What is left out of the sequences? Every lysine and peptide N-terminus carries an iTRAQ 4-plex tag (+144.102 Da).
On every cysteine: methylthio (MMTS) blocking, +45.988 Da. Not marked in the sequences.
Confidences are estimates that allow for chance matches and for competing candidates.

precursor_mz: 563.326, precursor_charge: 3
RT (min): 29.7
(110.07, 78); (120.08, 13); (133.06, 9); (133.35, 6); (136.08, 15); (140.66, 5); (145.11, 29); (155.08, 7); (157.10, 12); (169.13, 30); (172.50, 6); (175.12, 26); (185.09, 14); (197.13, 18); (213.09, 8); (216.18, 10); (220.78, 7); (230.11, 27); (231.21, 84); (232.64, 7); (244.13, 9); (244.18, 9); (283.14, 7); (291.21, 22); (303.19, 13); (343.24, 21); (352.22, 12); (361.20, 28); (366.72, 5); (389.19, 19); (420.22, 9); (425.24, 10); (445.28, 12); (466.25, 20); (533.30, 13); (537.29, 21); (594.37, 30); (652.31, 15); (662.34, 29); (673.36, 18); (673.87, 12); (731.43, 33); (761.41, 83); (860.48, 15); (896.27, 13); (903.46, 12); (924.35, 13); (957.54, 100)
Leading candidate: VVPPGHPVVEIASSR (0.99)
Mods: only the fixed ones; Chemical formula: C73[13C]3H126N21[15N]O21; Explained intensity: 58%; Bond coverage: 10 of 14; Measured neutral mass: 1686.956 Da; Cleavage: one end was not made by the enzyme; Order taken from the database: P3-G5, A12-S14
Ions assigned:
- immonium H, 110.07
- whole tag, 145.11
- PG internal, 155.08
- VP-28 internal, 169.13
- y1, 175.12
- VP internal, 197.13
- a1, 216.18
- b1, 244.18
- b2, 343.24
- PPGH internal, 389.19
- y4, 420.22
- PVVE internal, 425.24
- y5, 533.30
- b5, 594.37
- y6, 662.34
- y13(2+), 673.36
- b6, 731.43
- y7, 761.41
- y8, 860.48
- y9, 957.54

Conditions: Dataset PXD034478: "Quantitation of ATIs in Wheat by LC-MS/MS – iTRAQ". The study covers Triticum aestivum and Triticum turgidum subsp. durum. The sample: material: wholemeal flour (grain); extract: total extractable protein (50% 1-propanol, Tris-HCl, DTT), tryptic peptides; itraq mix: control cultivar (114, 116) and ATI-silenced line (115, 117). Proteolytic enzyme: trypsin. MS instrument: Q Exactive HF.